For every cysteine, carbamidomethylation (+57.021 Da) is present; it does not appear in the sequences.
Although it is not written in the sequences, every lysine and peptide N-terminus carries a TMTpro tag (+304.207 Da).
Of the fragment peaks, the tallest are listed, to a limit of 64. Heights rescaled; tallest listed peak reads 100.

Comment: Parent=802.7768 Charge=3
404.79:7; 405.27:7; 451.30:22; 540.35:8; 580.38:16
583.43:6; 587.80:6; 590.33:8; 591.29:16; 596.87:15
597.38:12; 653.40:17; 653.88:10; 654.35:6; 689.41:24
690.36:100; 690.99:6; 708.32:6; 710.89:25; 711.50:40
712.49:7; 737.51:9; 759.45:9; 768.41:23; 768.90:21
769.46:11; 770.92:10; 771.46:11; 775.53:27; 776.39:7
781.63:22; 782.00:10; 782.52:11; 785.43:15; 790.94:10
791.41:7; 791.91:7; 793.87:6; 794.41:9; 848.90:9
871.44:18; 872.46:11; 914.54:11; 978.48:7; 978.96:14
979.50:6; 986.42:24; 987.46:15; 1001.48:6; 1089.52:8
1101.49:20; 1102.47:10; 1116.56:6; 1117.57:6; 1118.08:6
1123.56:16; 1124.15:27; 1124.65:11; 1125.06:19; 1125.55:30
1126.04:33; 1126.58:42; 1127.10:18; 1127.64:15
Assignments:
m/z 451.30: y1
m/z 580.38: y2
m/z 711.50: y3
m/z 871.44: y4
m/z 986.42: y5
m/z 1101.49: y6
m/z 708.32: y9++
m/z 737.51: b1
m/z 404.79: b2++
m/z 540.35: b5++
m/z 596.87: b6++
m/z 653.40: b7++
m/z 710.89: b8++
m/z 768.41: b9++
m/z 978.96: b12++
m/z 759.45: b9-H2O++
m/z 712.49: y3 isotope
m/z 872.46: y4 isotope
m/z 987.46: y5 isotope
m/z 1102.47: y6 isotope
Suggested sequence: KAPSSLIDDCMEK
Match probability: 99%
Modified residues: only the fixed ones
Molecular formula: C85[13C]21H179N19[15N]6O32S2
Error: -1.3 ppm
Measured neutral mass: 2405.309 Da
Stretches of unproven order: P3-S4

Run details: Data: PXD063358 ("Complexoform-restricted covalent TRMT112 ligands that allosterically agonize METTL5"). The sample is from Homo sapiens. Conditions of this sample: strain: Ramos; material: cells; extract: streptavidin enrichment of probe-labelled proteins (protein-directed ABPP); method: TMT multiplex, MS3, Orbitrap; multiplexed conditions: DMSO or competitors FWG-1A, FWG-1B, FWG-2A, FWG-2B (50 µM, 3 h) followed by alkyne probes FWG-3A, FWG-3B, FWG-4A, FWG-4B (10 µM, 1 h); fraction: 07. Proteolysis: trypsin. Peptides were fragmented with CID. Fragment m/z values are accurate only to about 0.5.